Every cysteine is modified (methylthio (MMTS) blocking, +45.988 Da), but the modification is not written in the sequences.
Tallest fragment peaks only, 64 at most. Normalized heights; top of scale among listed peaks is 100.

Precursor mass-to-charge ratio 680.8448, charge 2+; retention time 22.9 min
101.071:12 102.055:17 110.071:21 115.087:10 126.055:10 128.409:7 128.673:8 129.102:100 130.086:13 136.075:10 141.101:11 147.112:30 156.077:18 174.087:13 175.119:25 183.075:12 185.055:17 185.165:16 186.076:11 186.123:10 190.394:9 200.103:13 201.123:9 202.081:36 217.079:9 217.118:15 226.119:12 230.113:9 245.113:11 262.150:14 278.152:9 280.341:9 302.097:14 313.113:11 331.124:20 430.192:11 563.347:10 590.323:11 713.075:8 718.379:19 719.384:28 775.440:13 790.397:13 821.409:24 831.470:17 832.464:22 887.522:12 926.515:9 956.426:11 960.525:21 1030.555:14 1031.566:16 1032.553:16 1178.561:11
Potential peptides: {"NSEAQIQNTISR": "99%"}
Elemental formula: C54H93N19O22 | Matched intensity: 28% | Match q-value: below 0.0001 | Protein match: TPPP family protein CG45057 (LOC103517436, A0A1S3DFH9)
Ions assigned:
101.071 12 immonium Q
102.055 17 immonium E
110.071 21 none
115.087 10 none
126.055 10 none
128.409 7 none
128.673 8 none
129.102 100 none
130.086 13 none
136.075 10 none
141.101 11 none
147.112 30 none
156.077 18 none
174.087 13 a2
175.119 25 y1
183.075 12 none
185.055 17 b2-NH3
185.165 16 none
186.076 11 none
186.123 10 none
190.394 9 none
200.103 13 none
201.123 9 none
202.081 36 b2
217.079 9 none
217.118 15 none
226.119 12 none
230.113 9 none
245.113 11 none
262.150 14 y2
278.152 9 none
280.341 9 none
302.097 14 none
313.113 11 b3-H2O
331.124 20 b3
430.192 11 none
563.347 10 none
590.323 11 y5
713.075 8 none
718.379 19 y6
719.384 28 none
775.440 13 none
790.397 13 none
821.409 24 none
831.470 17 y7
832.464 22 none
887.522 12 none
926.515 9 none
956.426 11 none
960.525 21 none
1030.555 14 y9
1031.566 16 y9 M+1
1032.553 16 none
1178.561 11 none

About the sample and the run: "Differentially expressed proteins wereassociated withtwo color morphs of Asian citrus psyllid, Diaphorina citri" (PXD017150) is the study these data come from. Organism of origin: Diaphorina citri. The study compares protein profiles of blue and non-blue (gray and yellow) color morphs of the Asian citrus psyllid, which differ in flight capacity and in how efficiently they transmit the Huanglongbing-associated bacterium. It also asks how infection with that bacterium changes the abundance of immunity-related proteins in each morph. Peptides were produced with trypsin as the protease. Tandem mass spectra were obtained on Q Exactive.